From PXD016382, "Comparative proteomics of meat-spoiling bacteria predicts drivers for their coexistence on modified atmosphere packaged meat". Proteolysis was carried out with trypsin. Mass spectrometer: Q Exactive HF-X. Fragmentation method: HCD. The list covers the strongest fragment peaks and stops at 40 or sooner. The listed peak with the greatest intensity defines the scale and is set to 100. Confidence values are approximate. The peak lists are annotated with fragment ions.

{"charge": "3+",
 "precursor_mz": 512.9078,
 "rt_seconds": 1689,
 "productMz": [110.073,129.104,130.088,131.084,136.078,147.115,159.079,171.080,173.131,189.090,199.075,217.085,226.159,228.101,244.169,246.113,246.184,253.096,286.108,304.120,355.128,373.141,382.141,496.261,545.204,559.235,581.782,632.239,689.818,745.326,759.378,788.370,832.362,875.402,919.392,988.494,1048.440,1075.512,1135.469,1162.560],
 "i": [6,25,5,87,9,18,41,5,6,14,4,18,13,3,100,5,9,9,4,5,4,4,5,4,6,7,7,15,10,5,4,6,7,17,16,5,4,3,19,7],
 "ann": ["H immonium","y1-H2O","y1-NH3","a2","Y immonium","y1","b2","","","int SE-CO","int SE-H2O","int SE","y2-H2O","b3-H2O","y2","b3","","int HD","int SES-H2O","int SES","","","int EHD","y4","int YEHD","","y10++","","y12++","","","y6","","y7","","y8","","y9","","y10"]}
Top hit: SASESSLSYEHDPK
Conf.: 0.99
Mods: none; Chemical formula: C64H97N17O27; Theoretical neutral mass: 1535.6740 Da; Bond coverage: 10 of 13; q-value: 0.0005; Measured neutral mass: 1535.702 Da; Order taken from the database: S1-A2, Y9-E10, H11-D12